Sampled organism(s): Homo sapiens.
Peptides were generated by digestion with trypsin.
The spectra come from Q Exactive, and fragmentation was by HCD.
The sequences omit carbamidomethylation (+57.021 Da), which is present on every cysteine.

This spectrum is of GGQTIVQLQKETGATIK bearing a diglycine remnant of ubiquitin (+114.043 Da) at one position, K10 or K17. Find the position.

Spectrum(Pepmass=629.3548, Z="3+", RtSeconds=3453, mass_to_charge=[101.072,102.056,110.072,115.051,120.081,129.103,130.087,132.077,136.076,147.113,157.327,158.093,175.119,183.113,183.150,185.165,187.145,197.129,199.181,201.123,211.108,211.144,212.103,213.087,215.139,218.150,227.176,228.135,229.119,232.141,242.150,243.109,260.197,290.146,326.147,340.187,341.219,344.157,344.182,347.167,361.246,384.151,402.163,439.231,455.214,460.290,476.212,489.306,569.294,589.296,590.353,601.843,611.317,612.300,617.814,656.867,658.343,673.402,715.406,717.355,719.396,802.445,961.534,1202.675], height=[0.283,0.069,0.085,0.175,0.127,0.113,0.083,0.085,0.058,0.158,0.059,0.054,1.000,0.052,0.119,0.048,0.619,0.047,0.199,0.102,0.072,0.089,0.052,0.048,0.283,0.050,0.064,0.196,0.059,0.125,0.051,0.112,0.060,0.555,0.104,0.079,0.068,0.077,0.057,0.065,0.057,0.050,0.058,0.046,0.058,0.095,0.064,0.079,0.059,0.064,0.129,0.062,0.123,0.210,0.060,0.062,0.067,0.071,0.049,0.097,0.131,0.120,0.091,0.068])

The answer is K10, corresponding to GGQTIVQLQK(+114.04)ETGATIK. The assignment to K10 agrees with y1 at 147.113, y6 at 590.353 and y7 at 719.396, while the assignment to K17 does not.

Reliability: 90%
Assigned peaks:
147.113: y1
260.197: y2
361.246: y3
489.306: y5
590.353: y6
719.396: y7
961.534: y8
1202.675: y10
601.843: y10 2+
715.406: y12 2+
115.051: b2
243.109: b3
344.157: b4
129.103: y1-H2O
130.087: y1-NH3
656.867: y11-H2O 2+
326.147: b4-H2O
439.231: b5-H2O
101.072: Q immonium
102.056: E immonium